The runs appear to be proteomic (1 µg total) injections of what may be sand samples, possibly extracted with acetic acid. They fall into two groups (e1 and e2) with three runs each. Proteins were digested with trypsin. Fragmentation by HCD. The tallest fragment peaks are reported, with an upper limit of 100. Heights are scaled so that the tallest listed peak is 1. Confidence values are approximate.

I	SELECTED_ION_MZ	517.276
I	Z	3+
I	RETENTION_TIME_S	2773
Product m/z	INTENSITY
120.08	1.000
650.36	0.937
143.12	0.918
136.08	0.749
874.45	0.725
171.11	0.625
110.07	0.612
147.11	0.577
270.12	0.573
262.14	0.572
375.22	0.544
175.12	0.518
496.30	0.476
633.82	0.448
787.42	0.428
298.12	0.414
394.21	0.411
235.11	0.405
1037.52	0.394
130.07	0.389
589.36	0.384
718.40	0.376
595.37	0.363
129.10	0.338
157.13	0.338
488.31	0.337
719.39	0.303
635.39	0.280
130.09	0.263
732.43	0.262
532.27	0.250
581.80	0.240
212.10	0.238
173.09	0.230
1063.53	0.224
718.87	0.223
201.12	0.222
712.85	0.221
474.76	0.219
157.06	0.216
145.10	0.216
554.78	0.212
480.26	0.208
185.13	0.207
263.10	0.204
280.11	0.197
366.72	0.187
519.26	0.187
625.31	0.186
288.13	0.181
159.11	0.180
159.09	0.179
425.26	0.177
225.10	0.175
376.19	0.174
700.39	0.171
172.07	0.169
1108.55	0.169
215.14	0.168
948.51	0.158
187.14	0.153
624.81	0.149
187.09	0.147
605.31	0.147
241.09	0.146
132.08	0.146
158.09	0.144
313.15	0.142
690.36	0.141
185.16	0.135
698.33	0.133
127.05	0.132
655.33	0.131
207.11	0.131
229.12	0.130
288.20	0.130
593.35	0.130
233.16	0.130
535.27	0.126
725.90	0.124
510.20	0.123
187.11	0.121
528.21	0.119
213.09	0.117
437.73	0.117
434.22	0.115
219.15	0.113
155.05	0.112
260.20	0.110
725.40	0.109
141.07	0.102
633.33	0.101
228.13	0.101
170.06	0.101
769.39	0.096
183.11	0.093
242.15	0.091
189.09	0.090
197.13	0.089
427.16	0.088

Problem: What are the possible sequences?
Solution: LGLGTAYSHGLSFAR
Estimated confidence: 99%
Close rivals: none

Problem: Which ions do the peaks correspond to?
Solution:
120.08  imm F
650.36  y(6)
143.12  a(2)
136.08  imm Y
874.45  y(8)
171.11  b(2)
110.07  imm H
175.12  y(1)
633.82  y(12)++
787.42  y(7)
394.21  y(7)++
1037.52  y(9)
718.87  y(14)++
554.78  y(10)++
480.26  y(4)
519.26  y(9)++
625.31  y(12)-H2O++ 13C
1108.55  y(10)
624.81  y(12)-H2O++
605.31  y(11)++
158.09  y(1)-NH3
690.36  y(13)++
593.35  y(5)
437.73  y(8)++
633.33  y(6)-NH3
228.13  internal-GLG